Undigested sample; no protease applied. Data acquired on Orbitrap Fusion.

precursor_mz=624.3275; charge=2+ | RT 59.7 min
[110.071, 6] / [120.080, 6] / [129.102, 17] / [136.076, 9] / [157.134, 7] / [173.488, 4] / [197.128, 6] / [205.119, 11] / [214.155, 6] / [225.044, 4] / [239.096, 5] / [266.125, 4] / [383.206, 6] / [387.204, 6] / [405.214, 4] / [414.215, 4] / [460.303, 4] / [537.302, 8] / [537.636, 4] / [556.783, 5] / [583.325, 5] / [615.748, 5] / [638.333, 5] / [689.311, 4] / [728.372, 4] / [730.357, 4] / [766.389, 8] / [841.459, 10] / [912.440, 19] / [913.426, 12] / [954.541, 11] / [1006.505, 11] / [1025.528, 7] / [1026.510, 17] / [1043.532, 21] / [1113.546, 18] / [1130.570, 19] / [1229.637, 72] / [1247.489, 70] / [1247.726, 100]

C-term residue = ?
That is valine (V).

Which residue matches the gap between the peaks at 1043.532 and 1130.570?
A gap of 87.038 fits serine (S), residue mass 87.032.

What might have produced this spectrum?
1) QLYIHQM[+15.9949]ISV (99%)

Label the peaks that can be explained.
110.071,immonium H
136.076,immonium Y
205.119,y2
214.155,a2
383.206,b6-H2O++
387.204,b3-H2O
405.214,b3
414.215,internal YIH
556.783,b9-H2O++
638.333,b5-NH3
730.357,y6
766.389,b6-NH3
912.440,b7-H2O
913.426,b7-NH3
1006.505,y8
1025.528,b8-H2O
1026.510,b8-NH3
1043.532,b8
1113.546,b9-NH3
1130.570,b9

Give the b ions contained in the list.
b3, b8 and b9.

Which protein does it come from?
Cleavage and polyadenylation specificity factor subunit 1 (CPSF1, Q10570), residues 1209 to 1218.